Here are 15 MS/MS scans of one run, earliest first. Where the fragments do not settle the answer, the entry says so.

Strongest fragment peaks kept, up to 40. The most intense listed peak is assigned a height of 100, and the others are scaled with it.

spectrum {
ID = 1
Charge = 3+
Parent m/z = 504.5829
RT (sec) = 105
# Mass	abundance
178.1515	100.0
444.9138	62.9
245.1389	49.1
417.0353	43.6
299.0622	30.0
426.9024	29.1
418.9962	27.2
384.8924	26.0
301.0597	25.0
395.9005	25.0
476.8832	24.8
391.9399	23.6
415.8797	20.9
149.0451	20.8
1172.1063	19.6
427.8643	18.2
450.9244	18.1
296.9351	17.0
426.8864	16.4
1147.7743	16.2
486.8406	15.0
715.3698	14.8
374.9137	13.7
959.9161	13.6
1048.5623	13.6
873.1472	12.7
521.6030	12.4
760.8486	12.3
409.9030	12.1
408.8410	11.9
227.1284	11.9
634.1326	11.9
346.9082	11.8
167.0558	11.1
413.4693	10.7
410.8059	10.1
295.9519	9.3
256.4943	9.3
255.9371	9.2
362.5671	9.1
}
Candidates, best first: unknown

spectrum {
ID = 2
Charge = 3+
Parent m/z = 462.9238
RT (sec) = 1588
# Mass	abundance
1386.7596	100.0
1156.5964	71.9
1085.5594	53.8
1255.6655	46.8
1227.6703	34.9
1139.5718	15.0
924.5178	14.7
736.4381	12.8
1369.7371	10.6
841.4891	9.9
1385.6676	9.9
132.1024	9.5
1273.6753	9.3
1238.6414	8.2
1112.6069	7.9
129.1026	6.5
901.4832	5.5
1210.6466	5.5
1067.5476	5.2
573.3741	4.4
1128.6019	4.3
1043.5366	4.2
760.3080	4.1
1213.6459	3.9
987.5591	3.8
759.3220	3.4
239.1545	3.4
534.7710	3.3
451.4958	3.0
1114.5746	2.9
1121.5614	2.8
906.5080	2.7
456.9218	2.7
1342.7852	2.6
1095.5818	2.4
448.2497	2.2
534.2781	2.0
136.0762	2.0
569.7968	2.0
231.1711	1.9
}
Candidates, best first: {"RRRRTDEDAVL": "90%"}
Elemental formula: C55H99N23O19
Monoisotopic mass: 1385.7488 Da
Backbone bonds with an ion: 4 of 10
Protein: RNA-binding protein FXR1 (FXR1, P51114)
Explained peaks: 1386.7596 is p, 1156.5964 is b9, 1085.5594 is b8, 1255.6655 is b10, 1227.6703 is a10, 1139.5718 is b9-NH3, 841.4891 is b6, 132.1024 is y1, 1238.6414 is b10-NH3, 1067.5476 is b8-H2O, 1128.6019 is a9, 534.7710 is b8-NH3(2+), 456.9218 is p-H2O(3+), 534.2781 is b8-H2O(2+), 569.7968 is b9-H2O(2+), 231.1711 is y2

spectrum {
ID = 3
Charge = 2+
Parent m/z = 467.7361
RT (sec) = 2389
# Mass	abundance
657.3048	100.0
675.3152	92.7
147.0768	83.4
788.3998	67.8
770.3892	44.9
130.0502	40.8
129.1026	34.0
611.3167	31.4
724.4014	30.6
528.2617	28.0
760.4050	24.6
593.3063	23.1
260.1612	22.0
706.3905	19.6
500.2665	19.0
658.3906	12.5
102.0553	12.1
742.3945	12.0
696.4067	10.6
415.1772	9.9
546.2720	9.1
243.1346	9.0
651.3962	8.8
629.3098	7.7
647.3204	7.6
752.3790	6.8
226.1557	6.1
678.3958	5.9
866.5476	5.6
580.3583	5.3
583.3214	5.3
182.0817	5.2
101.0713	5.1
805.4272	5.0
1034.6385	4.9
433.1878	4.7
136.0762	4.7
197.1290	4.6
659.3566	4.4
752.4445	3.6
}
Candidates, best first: no reliable match

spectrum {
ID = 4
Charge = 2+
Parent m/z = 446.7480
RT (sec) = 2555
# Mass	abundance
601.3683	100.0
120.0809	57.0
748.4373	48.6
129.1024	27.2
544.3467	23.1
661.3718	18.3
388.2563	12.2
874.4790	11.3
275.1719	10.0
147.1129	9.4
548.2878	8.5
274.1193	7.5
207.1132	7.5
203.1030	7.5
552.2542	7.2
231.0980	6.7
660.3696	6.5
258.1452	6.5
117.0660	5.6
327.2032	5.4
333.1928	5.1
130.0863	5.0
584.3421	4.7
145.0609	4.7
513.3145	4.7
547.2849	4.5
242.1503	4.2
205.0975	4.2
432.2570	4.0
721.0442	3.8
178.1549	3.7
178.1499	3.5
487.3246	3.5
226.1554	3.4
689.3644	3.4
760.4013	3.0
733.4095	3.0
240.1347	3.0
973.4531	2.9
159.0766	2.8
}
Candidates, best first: {"GSFGGVLQK": "99%"}
Elemental formula: C40H65N11O12
Monoisotopic mass: 891.4814 Da
Backbone bonds with an ion: 7 of 8
Protein: SKI family transcriptional corepressor 2 (SKOR2, Q2VWA4)
Explained peaks: 601.3683 is y6, 120.0809 is imm F, 748.4373 is y7, 129.1024 is y1-H2O, 544.3467 is y5, 388.2563 is y3, 275.1719 is y2, 147.1129 is y1, 274.1193 is b3-H2O, 258.1452 is y2-NH3, 117.0660 is a2, 327.2032 is internal-GGVL, 130.0863 is y1-NH3, 584.3421 is y6-NH3, 145.0609 is b2, 242.1503 is internal-LQ, 205.0975 is internal-FG, 487.3246 is y4

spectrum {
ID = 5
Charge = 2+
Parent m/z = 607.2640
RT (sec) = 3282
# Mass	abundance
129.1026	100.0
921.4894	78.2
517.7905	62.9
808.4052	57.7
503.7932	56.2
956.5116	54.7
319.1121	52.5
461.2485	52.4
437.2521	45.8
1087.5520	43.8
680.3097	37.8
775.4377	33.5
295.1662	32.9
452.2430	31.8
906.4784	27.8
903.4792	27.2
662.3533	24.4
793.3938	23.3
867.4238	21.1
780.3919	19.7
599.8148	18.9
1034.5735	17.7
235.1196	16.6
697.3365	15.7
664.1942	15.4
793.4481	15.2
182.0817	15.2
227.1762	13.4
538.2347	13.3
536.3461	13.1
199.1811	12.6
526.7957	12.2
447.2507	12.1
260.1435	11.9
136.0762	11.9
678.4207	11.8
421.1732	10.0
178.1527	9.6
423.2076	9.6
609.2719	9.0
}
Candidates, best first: unknown

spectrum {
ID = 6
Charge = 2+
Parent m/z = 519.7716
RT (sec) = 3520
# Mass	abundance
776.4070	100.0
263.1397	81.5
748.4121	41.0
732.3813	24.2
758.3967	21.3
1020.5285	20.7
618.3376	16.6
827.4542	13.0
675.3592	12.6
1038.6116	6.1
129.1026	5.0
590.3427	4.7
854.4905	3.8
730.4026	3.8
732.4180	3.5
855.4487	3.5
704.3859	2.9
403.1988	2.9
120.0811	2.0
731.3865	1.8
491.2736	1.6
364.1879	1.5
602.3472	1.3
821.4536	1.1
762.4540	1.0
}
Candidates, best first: {"RNTFVGTPF": "85%"}
Elemental formula: C48H71N13O13
Monoisotopic mass: 1037.5294 Da
Backbone bonds with an ion: 3 of 8
Explained peaks: 776.4070 is b7, 263.1397 is y2, 748.4121 is a7, 758.3967 is b7-H2O, 618.3376 is b5, 675.3592 is b6, 590.3427 is a5, 855.4487 is b8-H2O, 403.1988 is y4-H2O, 120.0811 is imm F, 364.1879 is y3

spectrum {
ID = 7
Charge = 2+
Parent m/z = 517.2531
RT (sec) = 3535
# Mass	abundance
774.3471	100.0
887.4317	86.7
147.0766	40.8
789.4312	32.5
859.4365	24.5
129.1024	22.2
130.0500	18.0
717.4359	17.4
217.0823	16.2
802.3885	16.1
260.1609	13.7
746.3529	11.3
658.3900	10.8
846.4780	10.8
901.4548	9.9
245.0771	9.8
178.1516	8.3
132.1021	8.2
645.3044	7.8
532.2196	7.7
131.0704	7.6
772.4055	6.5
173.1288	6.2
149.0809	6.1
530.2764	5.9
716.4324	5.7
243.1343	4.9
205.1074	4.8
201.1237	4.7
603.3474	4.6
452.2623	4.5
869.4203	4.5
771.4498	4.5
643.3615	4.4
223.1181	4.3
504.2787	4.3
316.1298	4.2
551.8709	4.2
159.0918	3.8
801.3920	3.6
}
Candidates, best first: {"DEMRLELQ": "95%"}
Elemental formula: C42H72N12O16S
Monoisotopic mass: 1032.4910 Da
Backbone bonds with an ion: 6 of 7
Protein: Somatostatin (SST, P61278)
Explained peaks: 774.3471 is b6, 887.4317 is b7, 147.0766 is y1, 789.4312 is y6, 859.4365 is a7, 130.0500 is y1-NH3, 217.0823 is a2, 260.1609 is y2, 746.3529 is a6, 658.3900 is y5, 901.4548 is y7-NH3, 245.0771 is b2, 645.3044 is b5, 532.2196 is b4, 772.4055 is y6-NH3, 530.2764 is internal-EMRL, 243.1343 is y2-NH3, 869.4203 is b7-H2O

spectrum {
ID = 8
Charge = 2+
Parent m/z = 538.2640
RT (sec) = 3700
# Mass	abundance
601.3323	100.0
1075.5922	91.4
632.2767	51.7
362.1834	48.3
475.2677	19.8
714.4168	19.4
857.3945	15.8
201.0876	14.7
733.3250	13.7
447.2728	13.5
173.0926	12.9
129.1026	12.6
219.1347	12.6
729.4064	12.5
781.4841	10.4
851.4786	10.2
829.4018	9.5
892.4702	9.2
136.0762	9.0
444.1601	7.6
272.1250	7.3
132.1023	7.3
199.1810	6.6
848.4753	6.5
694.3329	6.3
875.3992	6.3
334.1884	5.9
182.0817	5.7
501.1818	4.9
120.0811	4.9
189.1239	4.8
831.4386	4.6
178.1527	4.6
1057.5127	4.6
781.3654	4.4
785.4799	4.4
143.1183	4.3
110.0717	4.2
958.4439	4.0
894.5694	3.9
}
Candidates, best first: unidentified

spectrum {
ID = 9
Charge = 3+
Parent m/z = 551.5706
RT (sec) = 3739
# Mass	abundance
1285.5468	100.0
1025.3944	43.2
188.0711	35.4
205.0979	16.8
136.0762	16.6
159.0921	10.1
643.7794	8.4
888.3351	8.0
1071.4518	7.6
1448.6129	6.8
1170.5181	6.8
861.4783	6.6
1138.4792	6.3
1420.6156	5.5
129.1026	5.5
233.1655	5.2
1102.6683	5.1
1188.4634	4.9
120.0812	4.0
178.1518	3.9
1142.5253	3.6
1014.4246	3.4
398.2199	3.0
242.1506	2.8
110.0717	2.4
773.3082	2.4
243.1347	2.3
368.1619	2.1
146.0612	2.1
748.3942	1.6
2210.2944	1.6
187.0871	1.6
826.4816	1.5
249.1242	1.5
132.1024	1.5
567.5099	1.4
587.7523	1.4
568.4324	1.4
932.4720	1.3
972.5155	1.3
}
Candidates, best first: no confident match

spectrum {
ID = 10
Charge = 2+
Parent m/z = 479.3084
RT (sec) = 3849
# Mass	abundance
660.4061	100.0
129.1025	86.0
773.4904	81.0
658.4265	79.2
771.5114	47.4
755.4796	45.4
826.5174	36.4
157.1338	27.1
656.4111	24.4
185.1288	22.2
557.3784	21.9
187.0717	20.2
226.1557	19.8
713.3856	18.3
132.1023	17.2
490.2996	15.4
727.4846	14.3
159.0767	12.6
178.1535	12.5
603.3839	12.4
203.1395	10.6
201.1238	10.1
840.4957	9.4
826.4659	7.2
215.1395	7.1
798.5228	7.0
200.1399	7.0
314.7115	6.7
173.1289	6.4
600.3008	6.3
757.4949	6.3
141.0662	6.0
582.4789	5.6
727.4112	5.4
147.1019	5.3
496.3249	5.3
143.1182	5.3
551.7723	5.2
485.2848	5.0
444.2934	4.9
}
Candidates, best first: {"ALLGLTRTL": "95%"}
Elemental formula: C43H80N12O12
Monoisotopic mass: 956.6019 Da
Backbone bonds with an ion: 5 of 8
Protein: Dehydrogenase/reductase SDR family member 2, mitochondrial (DHRS2, Q13268)
Explained peaks: 660.4061 is y6, 773.4904 is y7, 755.4796 is y7-H2O, 826.5174 is b8, 157.1338 is a2, 185.1288 is b2, 132.1023 is y1, 490.2996 is y4, 603.3839 is y5, 215.1395 is y2-H2O, 798.5228 is a8
Likely also present: GEITLRGLV (2+), giving 187.0717 is b2, 444.2934 is y4, 557.3784 is y5, 658.4265 is y6, 727.4112 is b7, 771.5114 is y7, 840.4957 is b8

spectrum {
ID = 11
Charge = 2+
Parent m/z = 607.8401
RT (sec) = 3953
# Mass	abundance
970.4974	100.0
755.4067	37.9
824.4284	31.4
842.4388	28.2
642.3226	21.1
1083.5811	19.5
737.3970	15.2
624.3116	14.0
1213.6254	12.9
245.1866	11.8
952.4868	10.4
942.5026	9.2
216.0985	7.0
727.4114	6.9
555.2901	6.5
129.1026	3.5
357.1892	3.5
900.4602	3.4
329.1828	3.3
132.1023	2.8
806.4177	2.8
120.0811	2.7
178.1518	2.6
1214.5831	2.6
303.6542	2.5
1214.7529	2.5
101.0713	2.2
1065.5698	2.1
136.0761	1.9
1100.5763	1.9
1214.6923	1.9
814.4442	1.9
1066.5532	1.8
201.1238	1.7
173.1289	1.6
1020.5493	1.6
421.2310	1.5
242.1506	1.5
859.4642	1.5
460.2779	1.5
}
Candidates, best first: {"REAPTSLSQLL": "98%"}
Elemental formula: C52H91N15O18
Monoisotopic mass: 1213.6667 Da
Backbone bonds with an ion: 7 of 10
Protein: Nuclear receptor coactivator 6 (NCOA6, Q14686)
Explained peaks: 970.4974 is b9, 755.4067 is b7, 824.4284 is b8-H2O, 842.4388 is b8, 642.3226 is b6, 1083.5811 is b10, 737.3970 is b7-H2O, 624.3116 is b6-H2O, 245.1866 is y2, 952.4868 is b9-H2O, 942.5026 is a9, 216.0985 is internal-SQ, 727.4114 is a7, 555.2901 is b5, 357.1892 is b3, 329.1828 is internal-LSQ, 132.1023 is y1, 101.0713 is imm Q, 1065.5698 is b10-H2O, 814.4442 is a8, 1066.5532 is b10-NH3, 201.1238 is internal-SL, 173.1289 is internal-SL-CO, 242.1506 is internal-QL, 460.2779 is y4

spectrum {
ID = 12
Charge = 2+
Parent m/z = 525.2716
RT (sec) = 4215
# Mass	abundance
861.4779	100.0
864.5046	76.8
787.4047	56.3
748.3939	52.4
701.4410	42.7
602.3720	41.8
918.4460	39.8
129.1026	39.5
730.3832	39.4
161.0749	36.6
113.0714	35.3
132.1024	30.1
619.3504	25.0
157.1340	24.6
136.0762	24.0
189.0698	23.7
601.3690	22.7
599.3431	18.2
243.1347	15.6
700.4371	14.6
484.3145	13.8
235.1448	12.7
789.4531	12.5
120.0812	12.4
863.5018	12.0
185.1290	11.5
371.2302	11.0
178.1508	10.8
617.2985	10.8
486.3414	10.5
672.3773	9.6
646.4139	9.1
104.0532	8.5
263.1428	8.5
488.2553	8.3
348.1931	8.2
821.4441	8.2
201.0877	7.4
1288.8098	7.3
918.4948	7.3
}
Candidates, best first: {"GMLEKIDMI": "98%"}
Elemental formula: C45H80N10O14S2
Monoisotopic mass: 1048.5297 Da
Backbone bonds with an ion: 6 of 8
Protein: RNA-binding protein 12 (RBM12, Q9NTZ6)
Explained peaks: 861.4779 is y7, 787.4047 is b7, 748.3939 is y6, 918.4460 is b8, 730.3832 is y6-H2O, 161.0749 is a2, 132.1024 is y1, 619.3504 is y5, 189.0698 is b2, 243.1347 is internal-LE, 484.3145 is internal-LEKI, 371.2302 is internal-LEK, 672.3773 is b6, 104.0532 is imm M, 263.1428 is y2, 488.2553 is internal-KIDM

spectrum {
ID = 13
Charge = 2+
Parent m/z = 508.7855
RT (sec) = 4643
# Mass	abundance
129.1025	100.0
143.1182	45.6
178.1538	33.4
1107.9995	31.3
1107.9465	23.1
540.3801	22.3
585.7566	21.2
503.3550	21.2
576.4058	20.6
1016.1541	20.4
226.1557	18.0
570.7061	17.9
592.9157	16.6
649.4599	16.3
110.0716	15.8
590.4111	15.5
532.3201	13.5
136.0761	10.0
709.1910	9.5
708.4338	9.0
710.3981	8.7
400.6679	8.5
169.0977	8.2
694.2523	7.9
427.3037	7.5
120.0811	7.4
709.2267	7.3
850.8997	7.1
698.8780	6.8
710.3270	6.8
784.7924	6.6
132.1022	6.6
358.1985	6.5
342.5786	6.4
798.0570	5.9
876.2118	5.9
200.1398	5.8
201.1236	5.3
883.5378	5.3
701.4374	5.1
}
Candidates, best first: no reliable match

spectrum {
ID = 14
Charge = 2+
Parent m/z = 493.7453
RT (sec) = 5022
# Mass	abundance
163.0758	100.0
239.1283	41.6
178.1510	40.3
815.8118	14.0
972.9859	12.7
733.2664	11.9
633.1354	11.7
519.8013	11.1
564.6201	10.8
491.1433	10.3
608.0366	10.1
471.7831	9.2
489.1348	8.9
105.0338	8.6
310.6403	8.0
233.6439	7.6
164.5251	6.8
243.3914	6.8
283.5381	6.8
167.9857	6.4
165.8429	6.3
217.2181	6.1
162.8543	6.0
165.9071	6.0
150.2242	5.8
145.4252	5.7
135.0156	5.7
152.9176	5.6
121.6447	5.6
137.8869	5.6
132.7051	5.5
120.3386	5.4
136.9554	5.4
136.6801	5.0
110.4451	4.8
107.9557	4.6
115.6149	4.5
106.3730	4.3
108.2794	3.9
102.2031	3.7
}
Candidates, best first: unknown

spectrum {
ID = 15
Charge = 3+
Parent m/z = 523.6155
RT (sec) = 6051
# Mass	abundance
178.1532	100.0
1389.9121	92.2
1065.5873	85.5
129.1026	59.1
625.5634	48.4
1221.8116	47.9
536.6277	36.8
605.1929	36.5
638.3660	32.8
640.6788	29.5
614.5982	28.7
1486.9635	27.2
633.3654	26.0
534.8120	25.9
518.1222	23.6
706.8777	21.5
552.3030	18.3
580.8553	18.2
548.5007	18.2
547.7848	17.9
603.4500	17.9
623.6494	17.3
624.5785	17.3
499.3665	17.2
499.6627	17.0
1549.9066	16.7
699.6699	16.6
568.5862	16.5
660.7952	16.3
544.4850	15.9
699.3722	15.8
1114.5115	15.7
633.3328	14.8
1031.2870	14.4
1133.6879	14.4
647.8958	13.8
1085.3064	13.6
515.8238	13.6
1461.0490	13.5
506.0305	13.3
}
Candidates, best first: not identified

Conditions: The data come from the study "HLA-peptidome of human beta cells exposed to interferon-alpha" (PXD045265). The specimen is from Homo sapiens. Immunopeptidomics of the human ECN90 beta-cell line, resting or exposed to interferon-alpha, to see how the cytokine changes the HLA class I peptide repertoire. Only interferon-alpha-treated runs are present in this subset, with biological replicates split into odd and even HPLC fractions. Recorded for this sample: strain: ECN90 beta-cell line; material: pancreatic beta cells; treatment: interferon-alpha; fraction: odd HPLC fractions pool. No protease digestion was performed before the peptides were measured. The instrument in this experiment was Q Exactive HF.